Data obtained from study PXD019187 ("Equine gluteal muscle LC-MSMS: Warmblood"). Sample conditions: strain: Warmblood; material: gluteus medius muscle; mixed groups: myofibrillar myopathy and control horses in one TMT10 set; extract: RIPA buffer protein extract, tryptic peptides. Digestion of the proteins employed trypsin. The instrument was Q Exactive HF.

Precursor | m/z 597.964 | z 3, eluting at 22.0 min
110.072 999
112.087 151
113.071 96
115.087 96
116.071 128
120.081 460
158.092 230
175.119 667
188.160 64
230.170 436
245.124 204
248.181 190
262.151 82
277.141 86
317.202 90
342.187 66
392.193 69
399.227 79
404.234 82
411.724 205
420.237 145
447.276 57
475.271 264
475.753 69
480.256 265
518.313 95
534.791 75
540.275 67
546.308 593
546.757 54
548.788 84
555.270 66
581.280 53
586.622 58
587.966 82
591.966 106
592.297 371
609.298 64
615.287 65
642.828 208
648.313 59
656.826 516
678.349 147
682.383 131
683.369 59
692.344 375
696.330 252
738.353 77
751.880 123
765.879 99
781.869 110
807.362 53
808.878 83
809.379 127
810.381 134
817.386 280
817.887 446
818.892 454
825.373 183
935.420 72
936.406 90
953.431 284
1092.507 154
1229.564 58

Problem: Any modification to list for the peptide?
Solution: The answer is yes: a TMT 6/10/11-plex tag on the N-terminus.

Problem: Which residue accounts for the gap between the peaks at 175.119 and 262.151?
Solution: Between the peaks lies a gap of 87.032, matching serine (S), for which the residue mass is 87.032.

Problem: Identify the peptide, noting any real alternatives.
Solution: (tmt)-SSAAHRQESEAFSR (secure)

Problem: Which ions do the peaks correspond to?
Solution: 175.119 = y1, 262.151 = y2, 480.256 = y4, 609.298 = y5, 696.330 = y6, 825.373 = y7, 953.431 = y8, 555.270 = y9^2, 738.353 = y13^2, 317.202 = b1, 404.234 = b2, 475.271 = b3, 546.308 = b4, 683.369 = b5, 342.187 = b5^2, 420.237 = b6^2, 548.788 = b8^2, 656.826 = b10^2, 692.344 = b11^2, 765.879 = b12^2, 158.092 = y1-NH3, 245.124 = y2-NH3, 392.193 = y3-NH3, 807.362 = y7-H2O, 935.420 = y8-H2O, 936.406 = y8-NH3, 1092.507 = y9-NH3, 546.757 = y9-NH3^2, 1229.564 = y10-NH3, 615.287 = y10-NH3^2, 411.724 = b6-NH3^2, 475.753 = b7-NH3^2, 540.275 = b8-NH3^2, 648.313 = b10-NH3^2, 447.276 = a3, 518.313 = a4, 591.966 = precursor-H2O^3, 110.072 = immonium H, 112.087 = immonium R-NH3, 120.081 = immonium F, 230.170 = tag ion

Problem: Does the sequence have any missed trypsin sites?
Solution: 1, located after R6.

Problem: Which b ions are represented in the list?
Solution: b1, b2, b3, b4, b5, b6, b8, b10, b11 and b12.